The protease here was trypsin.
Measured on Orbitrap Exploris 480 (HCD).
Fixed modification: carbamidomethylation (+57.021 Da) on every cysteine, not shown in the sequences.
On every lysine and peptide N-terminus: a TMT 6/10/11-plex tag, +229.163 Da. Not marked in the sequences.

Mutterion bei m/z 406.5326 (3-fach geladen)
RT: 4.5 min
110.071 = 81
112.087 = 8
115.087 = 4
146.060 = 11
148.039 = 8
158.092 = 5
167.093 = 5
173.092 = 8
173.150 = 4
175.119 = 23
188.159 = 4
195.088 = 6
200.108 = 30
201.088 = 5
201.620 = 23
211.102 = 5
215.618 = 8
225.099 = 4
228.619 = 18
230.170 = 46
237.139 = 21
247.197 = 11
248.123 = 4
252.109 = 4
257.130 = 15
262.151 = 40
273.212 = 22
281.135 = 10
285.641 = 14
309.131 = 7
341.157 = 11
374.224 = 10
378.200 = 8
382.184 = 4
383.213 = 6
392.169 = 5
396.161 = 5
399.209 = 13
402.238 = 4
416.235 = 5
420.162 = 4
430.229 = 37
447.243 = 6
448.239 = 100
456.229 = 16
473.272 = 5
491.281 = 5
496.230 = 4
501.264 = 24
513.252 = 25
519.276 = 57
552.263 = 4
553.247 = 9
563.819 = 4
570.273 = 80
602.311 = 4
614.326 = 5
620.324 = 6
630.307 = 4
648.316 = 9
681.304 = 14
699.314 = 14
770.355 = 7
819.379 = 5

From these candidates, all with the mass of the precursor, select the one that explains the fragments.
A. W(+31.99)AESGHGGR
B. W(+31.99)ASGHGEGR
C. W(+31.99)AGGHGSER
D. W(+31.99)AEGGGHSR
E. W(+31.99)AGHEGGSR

Answer: D, W(+31.99)AEGGGHSR. Looking at matched b and y ions, we get 8 for A, 5 for B, 5 for C, 16 for D and 6 for E.

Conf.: very likely, 90%
Fragment assignments:
* 448.24 = b1
* 110.07 = imm. H
* 570.27 = y6
* 519.28 = b2
* 230.17 = intact tag
* 262.15 = y2
* 200.11 = y3++
* 513.25 = y5
* 501.26 = b2-H2O
* 175.12 = y1
* 228.62 = y4++
* 456.23 = y4
* 257.13 = y5++
* 699.31 = y7
* 681.30 = y7-H2O
* 285.64 = y6++
* 399.21 = y3
* 341.16 = y7-H2O++
* 553.25 = y6-NH3
* 648.32 = b3
* 173.09 = internal-AE-CO
* 112.09 = imm. R-NH3
* 309.13 = internal-GGGH
* 770.36 = y8
* 195.09 = internal-GH
* 620.32 = a3
* 491.28 = a2
* 158.09 = y1-NH3
* 167.09 = internal-GH-CO
* 819.38 = b6
* 201.09 = internal-AE
* 382.18 = y3-NH3
* 552.26 = y6-H2O
* 225.10 = internal-HS
* 630.31 = b3-H2O
* 248.12 = y5-H2O++
* 252.11 = internal-GGH
* 496.23 = y5-NH3